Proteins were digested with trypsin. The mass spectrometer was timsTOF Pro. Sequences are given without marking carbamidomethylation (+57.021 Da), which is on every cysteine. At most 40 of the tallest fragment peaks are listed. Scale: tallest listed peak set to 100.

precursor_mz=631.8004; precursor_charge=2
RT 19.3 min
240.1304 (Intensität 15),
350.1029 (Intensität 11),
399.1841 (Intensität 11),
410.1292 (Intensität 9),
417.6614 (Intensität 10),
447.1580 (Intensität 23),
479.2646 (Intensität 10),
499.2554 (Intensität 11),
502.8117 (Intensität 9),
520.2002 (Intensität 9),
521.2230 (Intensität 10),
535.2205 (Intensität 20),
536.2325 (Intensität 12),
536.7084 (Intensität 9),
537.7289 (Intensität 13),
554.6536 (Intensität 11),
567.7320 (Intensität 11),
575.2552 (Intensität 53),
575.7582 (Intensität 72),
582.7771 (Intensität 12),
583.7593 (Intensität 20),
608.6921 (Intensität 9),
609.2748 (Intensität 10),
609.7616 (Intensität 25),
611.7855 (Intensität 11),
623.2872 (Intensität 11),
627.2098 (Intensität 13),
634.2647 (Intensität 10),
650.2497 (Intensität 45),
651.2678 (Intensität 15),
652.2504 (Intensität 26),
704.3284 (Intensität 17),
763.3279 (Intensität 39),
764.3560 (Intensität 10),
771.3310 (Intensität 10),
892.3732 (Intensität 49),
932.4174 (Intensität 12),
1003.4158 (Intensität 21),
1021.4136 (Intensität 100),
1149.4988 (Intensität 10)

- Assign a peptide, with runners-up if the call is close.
  1) LKEELDACER, probability 0.99

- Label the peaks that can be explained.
  447.1580 is y3-NH3; 535.2205 is y4; 536.2325 is b9-NH3++; 575.2552 is y9++; 575.7582 is y9++ isotope; 623.2872 is p-NH3++; 650.2497 is y5; 763.3279 is y6; 892.3732 is y7; 1003.4158 is y8-H2O; 1021.4136 is y8; 1149.4988 is y9